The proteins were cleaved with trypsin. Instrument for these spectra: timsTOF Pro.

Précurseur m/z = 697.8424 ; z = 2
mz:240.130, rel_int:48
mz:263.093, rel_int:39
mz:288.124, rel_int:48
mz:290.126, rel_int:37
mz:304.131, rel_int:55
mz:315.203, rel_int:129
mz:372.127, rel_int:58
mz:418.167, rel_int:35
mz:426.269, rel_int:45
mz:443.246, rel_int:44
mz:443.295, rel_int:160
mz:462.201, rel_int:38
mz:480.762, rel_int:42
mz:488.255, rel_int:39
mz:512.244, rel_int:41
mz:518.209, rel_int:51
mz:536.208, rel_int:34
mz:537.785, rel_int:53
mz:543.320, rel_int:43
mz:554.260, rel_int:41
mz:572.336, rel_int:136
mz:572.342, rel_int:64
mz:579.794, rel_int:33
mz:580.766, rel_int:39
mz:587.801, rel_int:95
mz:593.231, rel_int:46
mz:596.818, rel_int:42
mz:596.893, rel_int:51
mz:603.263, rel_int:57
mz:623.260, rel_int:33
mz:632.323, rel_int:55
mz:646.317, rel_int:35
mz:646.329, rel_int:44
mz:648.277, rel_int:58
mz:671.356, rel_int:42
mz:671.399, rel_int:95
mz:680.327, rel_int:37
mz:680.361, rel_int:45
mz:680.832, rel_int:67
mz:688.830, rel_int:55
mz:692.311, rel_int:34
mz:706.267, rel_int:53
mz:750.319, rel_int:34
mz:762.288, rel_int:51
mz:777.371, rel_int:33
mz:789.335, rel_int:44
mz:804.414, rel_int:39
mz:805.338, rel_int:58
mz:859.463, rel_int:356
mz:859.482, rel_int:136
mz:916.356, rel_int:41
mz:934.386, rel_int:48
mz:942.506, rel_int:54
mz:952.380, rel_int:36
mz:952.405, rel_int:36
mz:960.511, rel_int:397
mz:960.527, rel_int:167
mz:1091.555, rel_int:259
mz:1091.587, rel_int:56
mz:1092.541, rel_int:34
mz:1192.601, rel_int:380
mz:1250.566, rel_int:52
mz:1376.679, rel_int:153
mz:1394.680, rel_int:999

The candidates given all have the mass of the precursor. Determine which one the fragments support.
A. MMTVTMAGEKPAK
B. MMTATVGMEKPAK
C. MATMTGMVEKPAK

(C)
Count of matched b and y ions: 6 for A, 10 for B and 14 for C.

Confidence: 99%
Peak assignments:
m/z 304.131: b3
m/z 315.203: y3
m/z 426.269: y4-NH3
m/z 443.295: y4
m/z 480.762: y9^2
m/z 488.255: internal MVEK
m/z 518.209: b5-H2O
m/z 572.342: y5
m/z 580.766: b11-NH3^2
m/z 587.801: y11-H2O^2
m/z 593.231: b6
m/z 596.818: y11^2
m/z 632.323: y12^2
m/z 671.399: y6
m/z 688.830: precursor-H2O^2
m/z 706.267: b7-H2O
m/z 805.338: b8-H2O
m/z 859.463: y8
m/z 934.386: b9-H2O
m/z 942.506: y9-H2O
m/z 952.405: b9
m/z 960.511: y9
m/z 1091.555: y10
m/z 1192.601: y11
m/z 1394.680: precursor